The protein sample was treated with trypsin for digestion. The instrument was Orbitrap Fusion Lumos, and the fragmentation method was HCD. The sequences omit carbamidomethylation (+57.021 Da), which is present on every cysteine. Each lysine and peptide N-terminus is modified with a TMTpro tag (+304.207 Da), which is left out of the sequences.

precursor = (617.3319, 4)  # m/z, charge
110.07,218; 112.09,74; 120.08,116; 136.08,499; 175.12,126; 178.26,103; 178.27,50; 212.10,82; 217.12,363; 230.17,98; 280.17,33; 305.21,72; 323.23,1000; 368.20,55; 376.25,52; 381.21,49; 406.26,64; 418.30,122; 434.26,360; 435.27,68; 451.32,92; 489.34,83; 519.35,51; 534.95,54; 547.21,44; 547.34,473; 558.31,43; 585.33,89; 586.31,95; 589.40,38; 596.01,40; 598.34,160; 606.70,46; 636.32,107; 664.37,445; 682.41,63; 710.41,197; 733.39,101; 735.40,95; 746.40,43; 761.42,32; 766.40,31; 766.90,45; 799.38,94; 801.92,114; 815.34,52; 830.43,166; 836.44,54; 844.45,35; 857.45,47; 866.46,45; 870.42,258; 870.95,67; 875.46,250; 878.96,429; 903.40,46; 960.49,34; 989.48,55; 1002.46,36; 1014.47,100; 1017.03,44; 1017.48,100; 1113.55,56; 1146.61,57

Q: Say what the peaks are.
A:
110.07 H immonium
112.09 R-NH3 immonium
120.08 F immonium
136.08 Y immonium
175.12 y1+
212.10 int. PN
305.21 intact tag
368.20 y5++
406.26 a1+
434.26 b1+
435.27 y3+
519.35 a2+
534.95 y12+++
547.34 b2+
586.31 y14+++
598.34 y4+
682.41 a3+
710.41 b3+
733.39 y11++
735.40 y5+
766.40 b10++
766.90 b10++ 13C
801.92 y12++
830.43 y13++
836.44 y6+
857.45 b12-H2O++
866.46 b12++
878.96 y14++
960.49 y15++
1017.03 y16++
1146.61 y9+

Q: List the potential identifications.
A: ELYPGHYRPNVTHYFLR
Conf.: confident, 99%

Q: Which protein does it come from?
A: NAD-dependent protein deacetylase sirtuin-3 (Sirt3, Q8R104), residues 133 to 149.

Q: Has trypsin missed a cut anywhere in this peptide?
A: No.

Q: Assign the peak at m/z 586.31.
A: m/z 586.31, ion y14+++, the last 14 residues (PGHYRPNVTHYFLR), charge 3+.